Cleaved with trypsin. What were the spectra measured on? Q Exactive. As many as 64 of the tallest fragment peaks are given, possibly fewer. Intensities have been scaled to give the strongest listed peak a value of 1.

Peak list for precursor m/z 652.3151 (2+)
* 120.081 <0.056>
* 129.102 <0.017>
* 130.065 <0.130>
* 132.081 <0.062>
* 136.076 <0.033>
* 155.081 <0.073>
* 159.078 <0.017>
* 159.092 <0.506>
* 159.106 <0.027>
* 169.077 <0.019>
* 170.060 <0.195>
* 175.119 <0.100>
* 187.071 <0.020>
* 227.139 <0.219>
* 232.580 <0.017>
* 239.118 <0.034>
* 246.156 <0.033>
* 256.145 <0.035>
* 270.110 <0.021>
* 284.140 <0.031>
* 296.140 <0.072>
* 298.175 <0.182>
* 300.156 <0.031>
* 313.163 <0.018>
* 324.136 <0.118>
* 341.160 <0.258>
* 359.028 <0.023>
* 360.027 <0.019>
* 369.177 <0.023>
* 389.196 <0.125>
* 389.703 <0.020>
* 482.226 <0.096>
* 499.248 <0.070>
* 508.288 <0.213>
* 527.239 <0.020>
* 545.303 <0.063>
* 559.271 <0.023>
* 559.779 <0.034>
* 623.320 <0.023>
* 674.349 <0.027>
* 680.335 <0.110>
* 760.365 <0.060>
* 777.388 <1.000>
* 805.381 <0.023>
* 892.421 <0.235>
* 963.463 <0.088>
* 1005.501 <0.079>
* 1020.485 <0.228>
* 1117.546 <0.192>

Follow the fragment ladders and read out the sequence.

The precursor sits at m/z 652.3151 with charge 2+, so the neutral mass is 1302.616 Da.

y series (read from the C-terminus; start 19.018, water plus a proton):
y1 175.119: +156.101 = R
y(n) 508.288: +333.169 = a gap of unknown composition
y(n) 623.320: +115.032 = D
y(n) 680.335: +57.015 = G
y(n) 777.388: +97.053 = P
y(n) 963.463: +186.075 = W
y(n) 1020.485: +57.022 = G
y(n) 1117.546: +97.061 = P
What is left from the last y ion to MH+: 186.08 = W

b ions read from the N-terminal end; the starting point is a proton (1.007):
b2 284.140: +283.133 = a gap (could be P + W, in either order)
b3 341.160: +57.020 = G
b4 527.239: +186.079 = W

Result: WPGWPGD{333.169}R, incomplete where a mass is shown.

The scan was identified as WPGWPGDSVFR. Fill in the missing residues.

333.169 Da is SVF, whose residues add up to 333.169.
The peptide's calculated mass is 1302.615 Da.

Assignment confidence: 0.99
Interpreted peaks:
* 777.388 = y7
* 159.092 = immonium W
* 341.160 = b3
* 1020.485 = y9
* 508.288 = y4
* 1117.546 = y10
* 389.196 = y7++
* 680.335 = y6
* 175.119 = y1
* 963.463 = y8
* 155.081 = internal PG
* 499.248 = a4
* 760.365 = y7-NH3
* 120.081 = immonium F
* 256.145 = a2
* 284.140 = b2
* 623.320 = y5
* 559.271 = y10++
* 270.110 = internal PGD
* 527.239 = b4
* 313.163 = a3